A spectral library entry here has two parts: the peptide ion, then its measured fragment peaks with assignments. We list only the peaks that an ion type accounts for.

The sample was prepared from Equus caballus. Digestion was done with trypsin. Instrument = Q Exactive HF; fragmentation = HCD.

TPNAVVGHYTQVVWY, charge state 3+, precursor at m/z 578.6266
159.092;1000 [imm(W)],
171.112;65 [a2],
182.081;450 [y1],
199.108;82 [b2],
283.141;69 [internal-PNA],
368.160;231 [y2],
384.186;121 [b4],
470.239;58 [b9 2+],
483.255;70 [b5],
511.757;120 [b10-H2O 2+],
520.765;156 [b10 2+],
575.785;275 [b11-H2O 2+],
576.287;278 [b11-NH3 2+],
584.792;364 [b11 2+],
585.293;408 [b11 2+ iso1],
634.326;99 [b12 2+],
634.828;134 [b12 2+ iso1],
939.470;62 [b9],
1040.515;76 [b10],
1168.582;121 [b11],
1169.581;132 [b11 iso1],
1267.647;99 [b12],
1268.655;106 [b12 iso1]
Assignment confidence: almost certain, 99%

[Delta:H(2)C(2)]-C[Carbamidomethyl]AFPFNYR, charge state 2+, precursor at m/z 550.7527
120.081;75 [imm(F)],
133.043;26 [imm(C(cam))],
159.059;94 [a1],
175.119;51 [y1],
187.053;12 [b1],
217.134;72 [internal-FP-CO],
230.096;400 [a2],
245.128;35 [internal-FP],
258.091;480 [b2],
321.155;11 [y2-NH3],
338.182;26 [y2],
348.677;114 [y5 2+],
359.172;43 [internal-PFN],
377.164;140 [a3],
405.158;39 [b3],
422.209;22 [y6 2+],
435.200;29 [y3-NH3],
452.225;49 [y3],
522.234;13 [internal-PFNY],
599.294;108 [y4],
679.321;60 [y5-NH3],
696.346;1000 [y5],
826.389;37 [y6-NH3],
843.414;443 [y6],
914.453;22 [y7]
Assignment confidence: highly likely, 90%